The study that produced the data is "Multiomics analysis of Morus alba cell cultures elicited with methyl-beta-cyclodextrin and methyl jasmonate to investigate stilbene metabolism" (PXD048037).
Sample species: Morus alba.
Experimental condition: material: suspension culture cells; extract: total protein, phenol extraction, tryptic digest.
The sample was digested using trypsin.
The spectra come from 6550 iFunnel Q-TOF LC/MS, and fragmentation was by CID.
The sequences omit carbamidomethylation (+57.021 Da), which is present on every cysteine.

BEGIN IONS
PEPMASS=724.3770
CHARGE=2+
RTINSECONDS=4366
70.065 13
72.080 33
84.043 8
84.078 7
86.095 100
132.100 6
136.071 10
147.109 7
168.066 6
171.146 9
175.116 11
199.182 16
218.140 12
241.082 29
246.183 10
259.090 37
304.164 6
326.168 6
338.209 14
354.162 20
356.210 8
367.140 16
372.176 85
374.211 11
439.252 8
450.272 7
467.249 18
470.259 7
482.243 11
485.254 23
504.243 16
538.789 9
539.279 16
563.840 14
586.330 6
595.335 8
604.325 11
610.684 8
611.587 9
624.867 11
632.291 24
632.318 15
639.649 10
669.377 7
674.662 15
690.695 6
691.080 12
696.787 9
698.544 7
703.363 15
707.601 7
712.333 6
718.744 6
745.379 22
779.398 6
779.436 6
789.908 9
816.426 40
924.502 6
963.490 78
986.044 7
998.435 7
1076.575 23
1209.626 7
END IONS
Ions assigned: y1 (175.116); y2 (304.164); y4 (504.243); y5 (632.291); y6 (745.379); y7 (816.426); y8 (963.490); y8^2 (482.243); y9 (1076.575); y9^2 (538.789); y10^2 (595.335); b2 (259.090); b3 (372.176); b4 (485.254); b5 (632.318); b6 (703.363); y10-H2O^2 (586.330); b2-H2O (241.082); b3-H2O (354.162); b4-H2O (467.249); immonium E-H2O (84.043); immonium L/I (86.095)
Top hit: EELLFALQEAER
Probability correct: 99%
Formula: C64H102N16O22; Share of listed intensity explained: 60%; Residues the ladder does not order: E9-A10